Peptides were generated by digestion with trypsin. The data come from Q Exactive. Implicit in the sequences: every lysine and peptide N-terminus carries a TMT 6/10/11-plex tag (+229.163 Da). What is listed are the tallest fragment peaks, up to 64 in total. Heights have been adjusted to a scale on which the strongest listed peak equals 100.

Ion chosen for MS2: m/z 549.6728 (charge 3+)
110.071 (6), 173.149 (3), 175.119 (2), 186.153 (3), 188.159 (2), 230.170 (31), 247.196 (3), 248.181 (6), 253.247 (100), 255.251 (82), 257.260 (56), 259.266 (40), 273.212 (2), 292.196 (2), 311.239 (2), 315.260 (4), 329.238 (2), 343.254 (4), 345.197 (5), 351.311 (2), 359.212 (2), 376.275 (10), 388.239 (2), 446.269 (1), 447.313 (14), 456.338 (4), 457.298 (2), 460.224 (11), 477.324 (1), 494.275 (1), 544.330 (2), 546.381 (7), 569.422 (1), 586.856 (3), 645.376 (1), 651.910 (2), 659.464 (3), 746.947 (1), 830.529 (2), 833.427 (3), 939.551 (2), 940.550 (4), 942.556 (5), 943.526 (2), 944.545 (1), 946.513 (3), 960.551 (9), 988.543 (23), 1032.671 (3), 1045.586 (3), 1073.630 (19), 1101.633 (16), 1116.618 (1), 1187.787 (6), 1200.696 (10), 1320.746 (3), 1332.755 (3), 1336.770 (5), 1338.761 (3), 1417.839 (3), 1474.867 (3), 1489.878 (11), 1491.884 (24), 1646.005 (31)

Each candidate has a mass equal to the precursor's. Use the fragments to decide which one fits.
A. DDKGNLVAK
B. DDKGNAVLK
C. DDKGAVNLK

Choice A (DDKGNLVAK). Per candidate, the matched b and y ions number 12 for A, 8 for B and 6 for C.

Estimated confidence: 99%
Fragment ions: tag ion = 230.17; b5 = 988.54; a6 = 1073.63; b6 = 1101.63; y2 = 447.31; b2 = 460.22; b7 = 1200.70; y1 = 376.28; a5 = 960.55; y3 = 546.38; y7 = 1187.79; b1 = 345.20; y4 = 659.46; y6 = 830.53; y8^2+ = 651.91